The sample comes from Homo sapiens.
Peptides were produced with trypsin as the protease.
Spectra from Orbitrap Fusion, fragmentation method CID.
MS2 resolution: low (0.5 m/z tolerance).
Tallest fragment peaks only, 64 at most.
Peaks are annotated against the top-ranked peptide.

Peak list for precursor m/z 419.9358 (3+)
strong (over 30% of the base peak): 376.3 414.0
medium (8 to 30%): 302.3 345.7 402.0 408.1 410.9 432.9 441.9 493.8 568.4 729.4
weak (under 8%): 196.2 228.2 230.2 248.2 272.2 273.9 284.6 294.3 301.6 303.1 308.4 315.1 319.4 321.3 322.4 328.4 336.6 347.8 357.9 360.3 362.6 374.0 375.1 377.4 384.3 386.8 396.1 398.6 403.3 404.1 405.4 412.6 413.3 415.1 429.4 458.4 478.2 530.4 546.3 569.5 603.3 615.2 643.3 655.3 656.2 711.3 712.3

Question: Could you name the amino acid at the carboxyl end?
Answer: It is lysine (K).

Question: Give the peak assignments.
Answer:
302.3	y3++
345.7	y4++
376.3	y1+
377.4	y1+ M+1
402.0	y5++
414.0	p-H2O+++
432.9	b7-H2O++
441.9	b7++ or y6-H2O++
546.3	y2+
568.4	b4+
569.5	b4+ M+1
655.3	b5+
656.2	b5+ M+1
712.3	b6+

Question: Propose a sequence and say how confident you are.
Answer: (+229.16)-AGPLSGK(+42.01)K(+229.16) (high, 99%)

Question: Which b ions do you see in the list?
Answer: b4, b5 and b6.